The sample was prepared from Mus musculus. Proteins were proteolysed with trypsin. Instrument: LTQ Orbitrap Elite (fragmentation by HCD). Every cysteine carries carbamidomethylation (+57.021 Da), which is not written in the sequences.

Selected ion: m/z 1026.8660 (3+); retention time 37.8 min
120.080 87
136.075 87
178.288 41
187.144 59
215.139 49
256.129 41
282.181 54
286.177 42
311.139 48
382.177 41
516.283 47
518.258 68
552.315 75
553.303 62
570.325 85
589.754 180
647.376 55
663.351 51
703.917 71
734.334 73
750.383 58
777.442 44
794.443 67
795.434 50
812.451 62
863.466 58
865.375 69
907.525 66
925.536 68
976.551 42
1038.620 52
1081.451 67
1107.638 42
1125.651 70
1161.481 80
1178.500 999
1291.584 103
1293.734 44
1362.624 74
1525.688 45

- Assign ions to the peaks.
  518.258 → y4
734.334 → y6
865.375 → y7
1081.451 → y9
1178.500 → y10
589.754 → y10^2+
1291.584 → y11
1362.624 → y12
1525.688 → y13
215.139 → b2
286.177 → b3
570.325 → b6
812.451 → b8
925.536 → b9
1038.620 → b10
1125.651 → b11
1293.734 → b13
1161.481 → y10-NH3
552.315 → b6-H2O
553.303 → b6-NH3
794.443 → b8-H2O
907.525 → b9-H2O
1107.638 → b11-H2O
187.144 → a2
256.129 → internal SPA
282.181 → internal PAL
311.139 → internal FY
382.177 → internal FYA
663.351 → internal PALFYA
120.080 → F immonium
136.075 → Y immonium

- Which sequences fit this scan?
  TIAANVLEIISPALFYAIPSEMSENQEK
How sure: 0.99

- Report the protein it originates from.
  Tudor domain-containing protein 1 (Tdrd1, Q99MV1), residues 933 to 960.